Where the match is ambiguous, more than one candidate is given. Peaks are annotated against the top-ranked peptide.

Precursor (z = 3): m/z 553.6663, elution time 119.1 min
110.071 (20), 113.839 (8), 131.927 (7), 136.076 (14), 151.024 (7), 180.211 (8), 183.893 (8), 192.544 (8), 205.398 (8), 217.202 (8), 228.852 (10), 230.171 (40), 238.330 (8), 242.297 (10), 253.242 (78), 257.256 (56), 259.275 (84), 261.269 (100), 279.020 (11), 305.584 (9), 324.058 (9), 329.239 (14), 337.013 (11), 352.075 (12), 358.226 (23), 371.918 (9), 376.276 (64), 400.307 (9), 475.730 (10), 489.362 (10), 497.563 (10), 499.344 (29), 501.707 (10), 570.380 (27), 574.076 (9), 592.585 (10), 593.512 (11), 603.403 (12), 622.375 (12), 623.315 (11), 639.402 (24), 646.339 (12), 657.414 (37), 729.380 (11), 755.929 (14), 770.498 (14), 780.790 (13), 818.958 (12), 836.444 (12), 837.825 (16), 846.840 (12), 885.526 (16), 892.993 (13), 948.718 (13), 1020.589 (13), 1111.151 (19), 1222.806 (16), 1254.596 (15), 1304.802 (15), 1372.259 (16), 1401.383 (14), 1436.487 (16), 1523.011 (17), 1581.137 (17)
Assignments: 376.28 -> y1; 230.17 -> cleaved tag; 657.41 -> b5; 499.34 -> b3; 570.38 -> b4; 639.40 -> b5-H2O; 885.53 -> b7; 770.50 -> b6; 329.24 -> b1; 603.40 -> y3; 489.36 -> y2
Peptide call: [TMT6plex]-VIGASIDGNNIK[TMT6plex] (0.99)
Modifications: a TMT 6/10/11-plex tag on the N-terminus and a TMT 6/10/11-plex tag on K12
Elemental formula: C67[13C]8H129N17[15N]2O22
Calculated mass: 1657.9769 Da
Bonds covered: 9 of 11
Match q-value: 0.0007
From protein: Dihydrolipoyl dehydrogenase (MGAL_10B044191, A0A8B6DQH5)
Stretches of unproven order: I2-G3, G8-N9

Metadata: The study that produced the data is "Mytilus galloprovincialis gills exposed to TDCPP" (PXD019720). This sample is of Mytilus galloprovincialis origin. Sample conditions: run type: fraction series; material: gills; mixed conditions: control, solvent control (acetone) and TDCPP 10 µg/L at 7 and 28 days; extract: high pH reversed-phase peptide fraction; fraction: fraction 5. Cleavage enzyme: trypsin. These spectra were measured on LTQ Orbitrap Elite.